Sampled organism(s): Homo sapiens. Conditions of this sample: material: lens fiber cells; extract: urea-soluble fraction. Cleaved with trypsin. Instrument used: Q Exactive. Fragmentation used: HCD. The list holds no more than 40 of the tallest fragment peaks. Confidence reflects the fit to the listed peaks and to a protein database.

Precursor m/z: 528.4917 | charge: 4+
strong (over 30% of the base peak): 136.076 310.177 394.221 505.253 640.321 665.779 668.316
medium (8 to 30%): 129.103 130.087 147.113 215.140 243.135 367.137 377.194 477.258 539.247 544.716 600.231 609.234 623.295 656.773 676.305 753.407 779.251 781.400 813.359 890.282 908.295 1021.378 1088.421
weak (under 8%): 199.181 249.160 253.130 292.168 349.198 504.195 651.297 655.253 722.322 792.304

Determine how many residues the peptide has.
Number of residues: 17.

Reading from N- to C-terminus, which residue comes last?
Lysine, written K.

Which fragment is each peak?
y1 +K	147.113
y2 +Y	310.177
y5 +GGD	539.247
y6 +H	676.305
y7 +H	813.359
y9 +C[+57.0215]D	1088.421
y9++	544.716
y10++ +E	609.234
y11++ +L	665.779
y12++ +I	722.322
b3 +RGY	377.194
b4 +Q	505.253
b4++	253.130
b5 +Y	668.316
b6 +I	781.400
y1-H2O	129.103
y1-NH3	130.087
y2-H2O	292.168
y10-H2O++	600.231
y11-H2O++	656.773
a3	349.198
a4	477.258
a5	640.321
a6	753.407
internal LE-CO	215.140
internal LE	243.135
internal HGGD	367.137
Y immonium	136.076

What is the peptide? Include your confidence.
RGYQYILEC[+57.0215]DHHGGDYK [confident]

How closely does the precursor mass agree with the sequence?
The calculated m/z comes out at 528.4904, for an error of +2.4 ppm.

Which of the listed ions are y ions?
y1, y2, y5, y6, y7, y9, y10, y11 and y12.

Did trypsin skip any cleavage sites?
1 (after R1).

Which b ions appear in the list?
b3, b4, b5 and b6.